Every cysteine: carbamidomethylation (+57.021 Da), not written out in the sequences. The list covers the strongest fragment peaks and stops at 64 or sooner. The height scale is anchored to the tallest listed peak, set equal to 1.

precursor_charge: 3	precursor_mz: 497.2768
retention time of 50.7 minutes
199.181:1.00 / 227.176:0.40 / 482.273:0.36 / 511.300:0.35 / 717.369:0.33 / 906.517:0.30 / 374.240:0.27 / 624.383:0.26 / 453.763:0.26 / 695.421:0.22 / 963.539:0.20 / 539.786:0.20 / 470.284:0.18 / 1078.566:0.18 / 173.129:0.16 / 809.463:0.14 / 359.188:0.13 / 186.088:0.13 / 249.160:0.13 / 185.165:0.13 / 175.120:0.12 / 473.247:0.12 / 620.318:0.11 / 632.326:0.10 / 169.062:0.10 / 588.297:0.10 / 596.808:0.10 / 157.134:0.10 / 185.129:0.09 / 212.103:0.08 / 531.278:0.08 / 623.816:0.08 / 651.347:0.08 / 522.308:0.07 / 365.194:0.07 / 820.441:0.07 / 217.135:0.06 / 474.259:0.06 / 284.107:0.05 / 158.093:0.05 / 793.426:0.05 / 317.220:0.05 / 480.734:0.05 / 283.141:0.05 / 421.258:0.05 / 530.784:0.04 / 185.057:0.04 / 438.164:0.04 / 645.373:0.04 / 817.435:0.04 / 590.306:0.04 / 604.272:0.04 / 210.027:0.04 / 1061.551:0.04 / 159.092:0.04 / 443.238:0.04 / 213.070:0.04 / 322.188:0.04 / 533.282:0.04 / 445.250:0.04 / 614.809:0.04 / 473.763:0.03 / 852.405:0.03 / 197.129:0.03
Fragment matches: y3 (317.220), y4 (374.240), y5 (511.300), y6 (624.383), y7 (695.421), y8 (809.463), y9 (906.517), y9^2 (453.763), y10 (963.539), y10^2 (482.273), y11 (1078.566), y11^2 (539.786), y12^2 (596.808), y13^2 (632.326), b2 (227.176), y9-NH3^2 (445.250), y10-NH3^2 (473.763), y11-NH3^2 (531.278), y12-NH3^2 (588.297), y13-NH3^2 (623.816), a2 (199.181), internal LA-CO (157.134), internal AN-CO (158.093), internal LA (185.129), internal AN (186.088), internal PN (212.103), internal PNA (283.141), internal ALH (322.188), internal LHGG (365.194), internal PNALH (533.282), internal PNALHG (590.306)
Top candidate: LLANN[Deamidated]GPNALHGGLK, confident
Modifications: deamidation on N5
Elemental formula: C65H108N20O20
Error: +2.5 ppm
Share of listed intensity explained: 67%
Source protein: Aldose 1-epimerase (CHLRE_06g262050v5, A8HXA9)
Protein positions: 118-132
Organism: Chlamydomonas reinhardtii

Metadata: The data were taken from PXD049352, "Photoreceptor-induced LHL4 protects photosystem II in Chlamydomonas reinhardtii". Sample from Chlamydomonas reinhardtii. Protease for the digest: trypsin. The mass spectrometer was Orbitrap Exploris 480.